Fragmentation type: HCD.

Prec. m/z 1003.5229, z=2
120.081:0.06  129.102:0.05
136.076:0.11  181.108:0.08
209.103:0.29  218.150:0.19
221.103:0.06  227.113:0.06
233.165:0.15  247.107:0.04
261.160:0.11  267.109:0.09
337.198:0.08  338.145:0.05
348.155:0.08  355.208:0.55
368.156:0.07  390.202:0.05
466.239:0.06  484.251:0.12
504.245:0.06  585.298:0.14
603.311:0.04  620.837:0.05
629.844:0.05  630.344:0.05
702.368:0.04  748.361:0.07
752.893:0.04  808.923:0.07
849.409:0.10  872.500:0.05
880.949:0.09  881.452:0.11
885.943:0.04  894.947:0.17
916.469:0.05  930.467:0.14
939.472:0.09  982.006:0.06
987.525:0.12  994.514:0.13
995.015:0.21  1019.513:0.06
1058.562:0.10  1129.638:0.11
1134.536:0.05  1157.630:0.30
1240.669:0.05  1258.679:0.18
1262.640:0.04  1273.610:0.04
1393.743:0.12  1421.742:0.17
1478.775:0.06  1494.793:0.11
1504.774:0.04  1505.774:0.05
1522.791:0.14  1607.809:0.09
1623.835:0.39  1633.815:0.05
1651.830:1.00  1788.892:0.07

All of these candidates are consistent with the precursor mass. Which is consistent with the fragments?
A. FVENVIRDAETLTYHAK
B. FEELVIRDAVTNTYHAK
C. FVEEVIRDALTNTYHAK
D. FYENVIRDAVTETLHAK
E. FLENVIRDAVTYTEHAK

E = FLENVIRDAVTYTEHAK. Number of matched b and y ions: 7 for A, 6 for B, 6 for C, 8 for D and 26 for E.

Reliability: confident, 99%
Fragment assignments:
- b14, 1651.83
- y3, 355.21
- a14, 1623.84
- b10, 1157.63
- int(HA), 209.10
- p-NH3^2, 995.02
- y2, 218.15
- b11, 1258.68
- b15^2, 894.95
- b12, 1421.74
- a2, 233.17
- b13, 1522.79
- y5, 585.30
- b16^2, 930.47
- p-H2O^2, 994.51
- b8, 987.53
- y4, 484.25
- a12, 1393.74
- a10, 1129.64
- immonium Y, 136.08
- b2, 261.16
- a13, 1494.79
- y7, 849.41
- b9, 1058.56
- int(EH), 267.11
- int(HA-CO), 181.11
- y3-H2O, 337.20
- b15, 1788.89
- y6, 748.36
- int(TEH), 368.16
- y14^2, 808.92
- b4, 504.25
- immonium F, 120.08
- y9, 1019.51
- y4-H2O, 466.24
- b11-H2O^2, 620.84
- b11^2 13C, 630.34
- b7, 872.50
- y1-H2O, 129.10
- b11-H2O, 1240.67
- b13-NH3, 1505.77
- b14-H2O, 1633.82
- b11^2, 629.84
- b3, 390.20
- int(EHA), 338.15
- y10, 1134.54
- b13-H2O, 1504.77
- y11-NH3, 1273.61
- b5, 603.31
- b15-H2O^2, 885.94
- b13-H2O^2, 752.89
- y12^2, 702.37